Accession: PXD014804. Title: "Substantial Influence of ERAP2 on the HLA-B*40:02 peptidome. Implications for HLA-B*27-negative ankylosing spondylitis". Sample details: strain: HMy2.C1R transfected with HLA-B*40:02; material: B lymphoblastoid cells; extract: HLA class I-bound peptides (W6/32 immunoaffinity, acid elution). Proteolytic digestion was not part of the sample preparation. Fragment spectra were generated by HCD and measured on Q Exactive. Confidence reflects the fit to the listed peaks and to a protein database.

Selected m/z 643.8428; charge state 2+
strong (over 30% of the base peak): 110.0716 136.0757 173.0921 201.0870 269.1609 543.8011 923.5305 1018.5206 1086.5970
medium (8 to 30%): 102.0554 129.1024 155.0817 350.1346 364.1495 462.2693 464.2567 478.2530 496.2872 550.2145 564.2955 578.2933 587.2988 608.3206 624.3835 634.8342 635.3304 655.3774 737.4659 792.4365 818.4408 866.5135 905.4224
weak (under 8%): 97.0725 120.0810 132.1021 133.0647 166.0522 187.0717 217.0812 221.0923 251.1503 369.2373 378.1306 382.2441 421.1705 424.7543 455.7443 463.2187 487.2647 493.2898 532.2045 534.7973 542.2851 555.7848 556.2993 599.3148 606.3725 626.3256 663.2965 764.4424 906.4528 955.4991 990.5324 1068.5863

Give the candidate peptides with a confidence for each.
AEYGEIKNIHL
Estimated confidence: secure

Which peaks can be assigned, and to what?
imm(E): 102.0554
imm(H): 110.0716
y1+: 132.1021
imm(Y): 136.0757
a2+: 173.0921
int(GE): 187.0717
b2+: 201.0870
int(YG): 221.0923
y2-H2O+: 251.1503
y2+: 269.1609
int(EYG): 350.1346
b3+: 364.1495
y6++: 369.2373
y3+: 382.2441
b4+: 421.1705
y7-H2O++: 424.7543
y8++: 462.2693
int(YGEI): 463.2187
int(KNIH): 493.2898
y4+: 496.2872
b5-H2O+: 532.2045
y9-H2O++: 534.7973
y9++: 543.8011
b5+: 550.2145
b10++: 578.2933
y10-H2O++: 599.3148
y10++: 608.3206
y5+: 624.3835
prec-H2O++: 634.8342
prec-NH3++: 635.3304
b6+: 663.2965
y6+: 737.4659
y7+: 866.5135
y8+: 923.5305
b9+: 1018.5206
y9-H2O+: 1068.5863
y9+: 1086.5970

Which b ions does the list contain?
b2, b3, b4, b5, b6, b9 and b10.

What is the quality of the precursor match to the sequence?
The calculated m/z equals 643.8406; accordingly, the error equals +3.4 ppm.